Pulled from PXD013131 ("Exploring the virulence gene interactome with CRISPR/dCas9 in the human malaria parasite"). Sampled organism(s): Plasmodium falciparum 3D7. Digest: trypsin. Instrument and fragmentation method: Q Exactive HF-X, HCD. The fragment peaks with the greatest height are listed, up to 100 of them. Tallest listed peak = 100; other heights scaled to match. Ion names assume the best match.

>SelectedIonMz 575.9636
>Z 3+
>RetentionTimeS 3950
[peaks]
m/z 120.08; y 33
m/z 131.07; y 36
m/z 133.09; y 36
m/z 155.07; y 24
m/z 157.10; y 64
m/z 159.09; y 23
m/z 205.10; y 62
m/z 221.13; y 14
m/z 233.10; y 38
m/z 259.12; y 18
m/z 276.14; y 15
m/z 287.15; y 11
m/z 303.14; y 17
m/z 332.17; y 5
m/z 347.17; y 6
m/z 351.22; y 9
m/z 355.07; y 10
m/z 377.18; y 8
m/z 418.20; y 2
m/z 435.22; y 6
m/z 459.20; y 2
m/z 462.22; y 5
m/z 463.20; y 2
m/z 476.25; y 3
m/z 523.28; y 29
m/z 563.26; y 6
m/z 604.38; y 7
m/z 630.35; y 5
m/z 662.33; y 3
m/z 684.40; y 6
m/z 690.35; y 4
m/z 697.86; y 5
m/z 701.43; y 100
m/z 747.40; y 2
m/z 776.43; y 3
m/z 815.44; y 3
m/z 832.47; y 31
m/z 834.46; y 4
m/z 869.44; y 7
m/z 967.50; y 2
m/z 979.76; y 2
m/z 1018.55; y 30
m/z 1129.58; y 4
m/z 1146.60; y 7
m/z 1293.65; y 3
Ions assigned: 604.38 -> y5; 701.43 -> y6 +P; 351.22 -> y6++; 832.47 -> y7 +M; 1018.55 -> y8 +W; 1146.60 -> y9 +Q; 697.86 -> y11++ +TF; 747.40 -> y12++ +V; 233.10 -> b2 +TM; 332.17 -> b3 +V; 684.40 -> y6-NH3; 815.44 -> y7-NH3; 1129.58 -> y9-NH3; 205.10 -> a2; 276.14 -> internal FQ; 377.18 -> internal TFQ; 462.22 -> internal FQW; 476.25 -> internal VTFQ; 563.26 -> internal TFQW; 120.08 -> imm F; 159.09 -> imm W
Putative IDs:
- TMVTFQWMPSTIKR - high
Mods: none; Error: -3.0 ppm; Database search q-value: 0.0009; Source protein: Cytoadherence linked asexual protein 9 (PF3D7_0935800, Q8I2G2); Precursor neutral mass: 1724.869 Da